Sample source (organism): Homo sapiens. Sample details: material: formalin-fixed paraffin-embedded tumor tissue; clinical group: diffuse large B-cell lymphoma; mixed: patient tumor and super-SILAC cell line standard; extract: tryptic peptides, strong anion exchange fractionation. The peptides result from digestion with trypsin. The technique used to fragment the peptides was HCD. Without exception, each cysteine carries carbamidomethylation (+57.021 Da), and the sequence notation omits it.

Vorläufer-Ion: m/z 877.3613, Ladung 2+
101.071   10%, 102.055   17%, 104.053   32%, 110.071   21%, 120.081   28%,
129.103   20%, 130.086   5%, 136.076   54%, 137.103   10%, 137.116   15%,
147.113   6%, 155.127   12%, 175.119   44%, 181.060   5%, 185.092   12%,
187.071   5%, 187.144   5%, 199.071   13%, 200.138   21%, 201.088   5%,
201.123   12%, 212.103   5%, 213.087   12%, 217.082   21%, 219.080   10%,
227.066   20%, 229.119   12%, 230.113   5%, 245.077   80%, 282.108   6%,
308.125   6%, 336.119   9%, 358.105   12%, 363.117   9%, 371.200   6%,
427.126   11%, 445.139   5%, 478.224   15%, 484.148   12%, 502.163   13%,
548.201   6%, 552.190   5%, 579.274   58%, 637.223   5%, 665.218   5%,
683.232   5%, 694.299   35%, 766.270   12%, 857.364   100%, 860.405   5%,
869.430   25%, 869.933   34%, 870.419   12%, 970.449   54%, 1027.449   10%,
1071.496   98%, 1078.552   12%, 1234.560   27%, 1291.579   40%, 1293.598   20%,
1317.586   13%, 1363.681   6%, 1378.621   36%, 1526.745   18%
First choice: EDMSGYTIYDTSTDR 0.99
Mods: none | Chemical formula: C72H108N18O31S | Calculated monoisotopic mass: 1752.7149 Da | Precursor error: -3.9 ppm | Share of listed intensity explained: 63% | Bond coverage: 11 of 14 | Protein's organism: Homo sapiens | Observed mass: 1752.708 Da | Residues whose order the peaks leave open: E1-D2, S12-D14
Fragment annotation:
* 175.119 = y1 +R
* 478.224 = y4 +STD
* 579.274 = y5 +T
* 694.299 = y6 +D
* 857.364 = y7 +Y
* 970.449 = y8 +I
* 1071.496 = y9 +T
* 1234.560 = y10 +Y
* 1291.579 = y11 +G
* 1378.621 = y12 +S
* 245.077 = b2 +ED
* 683.232 = b6
* 227.066 = b2-H2O
* 358.105 = b3-H2O
* 445.139 = b4-H2O
* 502.163 = b5-H2O
* 665.218 = b6-H2O
* 766.270 = b7-H2O
* 102.055 = a1
* 217.082 = a2
* 219.080 = MS internal
* 308.125 = SGY internal
* 104.053 = immonium M
* 136.076 = immonium Y